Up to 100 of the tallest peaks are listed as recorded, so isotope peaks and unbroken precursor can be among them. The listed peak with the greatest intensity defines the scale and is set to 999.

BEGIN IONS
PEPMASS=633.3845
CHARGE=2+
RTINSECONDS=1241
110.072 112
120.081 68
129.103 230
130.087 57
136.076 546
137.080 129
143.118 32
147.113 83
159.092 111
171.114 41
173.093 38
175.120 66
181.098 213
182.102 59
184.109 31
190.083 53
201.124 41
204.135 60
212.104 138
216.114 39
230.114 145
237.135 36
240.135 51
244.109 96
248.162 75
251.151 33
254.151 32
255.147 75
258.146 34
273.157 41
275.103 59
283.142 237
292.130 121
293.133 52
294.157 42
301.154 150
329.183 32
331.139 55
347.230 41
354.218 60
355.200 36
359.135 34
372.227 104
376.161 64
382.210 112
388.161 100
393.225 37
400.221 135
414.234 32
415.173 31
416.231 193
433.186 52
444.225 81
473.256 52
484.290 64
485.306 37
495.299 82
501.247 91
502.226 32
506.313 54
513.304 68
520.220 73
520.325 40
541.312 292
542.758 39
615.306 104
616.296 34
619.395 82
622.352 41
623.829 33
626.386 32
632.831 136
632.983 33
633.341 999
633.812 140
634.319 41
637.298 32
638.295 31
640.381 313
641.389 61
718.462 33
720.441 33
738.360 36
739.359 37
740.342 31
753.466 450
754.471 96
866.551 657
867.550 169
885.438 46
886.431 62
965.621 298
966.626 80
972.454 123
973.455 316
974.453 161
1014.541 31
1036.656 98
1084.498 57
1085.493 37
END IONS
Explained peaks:
110.072,imm. H
129.103,y1-H2O
130.087,y1-NH3
143.118,internal AV-CO
147.113,y1
171.114,internal AV
173.093,internal TA
201.124,internal VT
212.104,b3-H2O
230.114,b3
237.135,internal HV
248.162,y2
273.157,a4
283.142,b4-H2O
294.157,internal VGH
301.154,b4
329.183,internal GTAV
347.230,y3
372.227,a5
382.210,b5-H2O
393.225,internal VGHV
400.221,b5
484.290,y4
495.299,b6-H2O
513.304,b6
541.312,y5
626.386,b7
640.381,y6
641.389,y6 M+1
753.466,y7
754.471,y7 M+1
866.551,y8
867.550,y8 M+1
965.621,y9
966.626,y9 M+1
1036.656,y10
Ranking:
1. AGTAVLLVGHVTK (0.99)
Modified residues: none | Monoisotopic mass: 1264.7503 Da | Precursor mass error: +3.3 ppm | Intensity explained: 45% | Backbone bonds with an ion: 10 of 12 | Neutral mass: 1264.754 Da

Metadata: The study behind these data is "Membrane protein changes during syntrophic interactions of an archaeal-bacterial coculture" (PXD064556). The study's record names Nitratidesulfovibrio vulgaris str. Hildenborough and Methanococcus maripaludis S2. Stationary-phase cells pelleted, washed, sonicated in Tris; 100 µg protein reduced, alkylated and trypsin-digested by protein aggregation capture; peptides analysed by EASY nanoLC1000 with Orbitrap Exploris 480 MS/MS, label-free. Experimental condition: material: whole cells; medium: CCMA medium, anaerobic, 37 °C; time: stationary phase. The sample was digested using trypsin. Measured on Orbitrap Exploris 480 (HCD).